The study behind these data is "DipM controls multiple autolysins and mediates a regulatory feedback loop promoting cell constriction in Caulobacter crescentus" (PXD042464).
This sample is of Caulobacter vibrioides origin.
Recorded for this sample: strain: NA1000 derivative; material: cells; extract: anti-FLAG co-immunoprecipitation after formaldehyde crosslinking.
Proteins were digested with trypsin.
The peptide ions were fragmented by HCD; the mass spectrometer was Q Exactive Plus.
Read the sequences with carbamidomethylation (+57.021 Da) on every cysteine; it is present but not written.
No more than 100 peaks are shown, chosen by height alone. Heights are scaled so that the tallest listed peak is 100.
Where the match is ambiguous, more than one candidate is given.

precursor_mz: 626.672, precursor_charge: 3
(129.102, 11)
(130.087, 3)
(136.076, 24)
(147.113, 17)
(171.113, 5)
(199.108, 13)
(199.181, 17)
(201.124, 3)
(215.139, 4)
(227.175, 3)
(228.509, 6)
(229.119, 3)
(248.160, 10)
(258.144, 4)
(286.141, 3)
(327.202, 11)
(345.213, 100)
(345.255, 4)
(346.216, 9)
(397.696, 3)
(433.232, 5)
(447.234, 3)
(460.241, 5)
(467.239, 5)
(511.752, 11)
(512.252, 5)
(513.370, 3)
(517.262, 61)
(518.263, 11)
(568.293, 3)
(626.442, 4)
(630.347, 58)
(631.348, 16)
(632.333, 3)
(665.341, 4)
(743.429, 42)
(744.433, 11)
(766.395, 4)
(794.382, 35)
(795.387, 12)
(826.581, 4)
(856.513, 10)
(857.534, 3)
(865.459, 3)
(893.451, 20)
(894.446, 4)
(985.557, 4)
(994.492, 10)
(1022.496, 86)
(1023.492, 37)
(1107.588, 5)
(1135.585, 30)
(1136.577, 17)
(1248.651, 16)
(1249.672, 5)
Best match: YFRPTEVELLIGDPTK (confidence 99%)
PTMs: none
Molecular formula: C87H136N20O26
Calculated monoisotopic mass: 1876.9935 Da
Bonds covered: 12 of 15
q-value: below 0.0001
Source protein: GDP-mannose 4,6-dehydratase (gmd, A0A0H3C5Y5)
Location: 306-321
Precursor neutral mass: 1876.994 Da
Order not shown by the fragments: Y1-R3, P4-T5
Marked peaks: 129.102 = y1-H2O, 130.087 = y1-NH3, 136.076 = immonium Y, 147.113 = y1, 171.113 = int. IG, 199.108 = int. PT, 199.181 = int. LL-CO, 201.124 = int. EV-CO, 227.175 = int. LL, 229.119 = int. EV, 248.160 = y2, 286.141 = int. IGD, 327.202 = y3-H2O, 345.213 = y3, 346.216 = y3 M+1, 397.696 = b6^2+, 447.234 = b7^2+, 460.241 = y4, 467.239 = b3, 511.752 = b8^2+, 512.252 = b8^2+ M+1, 517.262 = y5, 518.263 = y5 M+1, 568.293 = b9^2+, 630.347 = y6, 631.348 = y6 M+1, 665.341 = b5, 743.429 = y7, 744.433 = y7 M+1, 794.382 = b6, 795.387 = b6 M+1, 856.513 = y8, 865.459 = a7, 893.451 = b7, 894.446 = b7 M+1, 985.557 = y9, 1022.496 = b8, 1023.492 = b8 M+1, 1107.588 = a9, 1135.585 = b9, 1248.651 = b10